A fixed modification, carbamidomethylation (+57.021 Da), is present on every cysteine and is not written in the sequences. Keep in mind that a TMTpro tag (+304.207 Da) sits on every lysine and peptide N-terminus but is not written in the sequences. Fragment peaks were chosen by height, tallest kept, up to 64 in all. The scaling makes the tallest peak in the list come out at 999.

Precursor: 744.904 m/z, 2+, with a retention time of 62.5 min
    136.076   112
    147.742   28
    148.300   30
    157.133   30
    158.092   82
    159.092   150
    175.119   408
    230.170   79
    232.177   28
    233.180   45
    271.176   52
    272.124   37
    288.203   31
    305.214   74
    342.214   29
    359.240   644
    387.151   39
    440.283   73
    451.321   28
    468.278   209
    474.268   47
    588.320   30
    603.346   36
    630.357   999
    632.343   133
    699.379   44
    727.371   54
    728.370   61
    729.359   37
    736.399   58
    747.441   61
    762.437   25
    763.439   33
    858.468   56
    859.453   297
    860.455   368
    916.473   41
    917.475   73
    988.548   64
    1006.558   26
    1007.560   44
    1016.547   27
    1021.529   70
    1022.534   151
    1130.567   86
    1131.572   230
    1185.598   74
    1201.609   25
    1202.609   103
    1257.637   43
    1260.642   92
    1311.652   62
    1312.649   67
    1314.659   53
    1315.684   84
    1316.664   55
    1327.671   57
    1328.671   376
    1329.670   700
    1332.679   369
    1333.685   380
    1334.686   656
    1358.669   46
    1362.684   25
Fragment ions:
m/z 136.076: Y immonium
m/z 158.092: y1-NH3
m/z 175.119: y1
m/z 271.176: y2-NH3
m/z 272.124: int N(+0.98)GV
m/z 288.203: y2
m/z 305.214: tag ion
m/z 342.214: y3-NH3
m/z 359.240: y3
m/z 387.151: int N(+0.98)GVD
m/z 440.283: a1
m/z 468.278: b1
m/z 474.268: y4
m/z 603.346: a2
m/z 630.357: y6
m/z 727.371: y7-H2O
m/z 858.468: y8
m/z 859.453: b4
m/z 916.473: b5
m/z 1021.529: y9
m/z 1130.567: b7
m/z 1201.609: b8
Top candidate: YYLN(+0.98)GVDALR
Match probability: 0.98
Next best: none close
Modifications: deamidation on N4; Monoisotopic mass: 1487.7945 Da; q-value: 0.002; Source protein: N-alpha-acetyltransferase 30 (Naa30, Q8CES0); Residues: 349-358; Neutral mass: 1487.793 Da

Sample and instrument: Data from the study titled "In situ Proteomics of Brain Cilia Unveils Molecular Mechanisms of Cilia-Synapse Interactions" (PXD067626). The sample is from Mus musculus. Sample details: extract: streptavidin-enriched biotinylated proteins; fraction: fraction 4. Protease used: trypsin. Fragmentation used: HCD.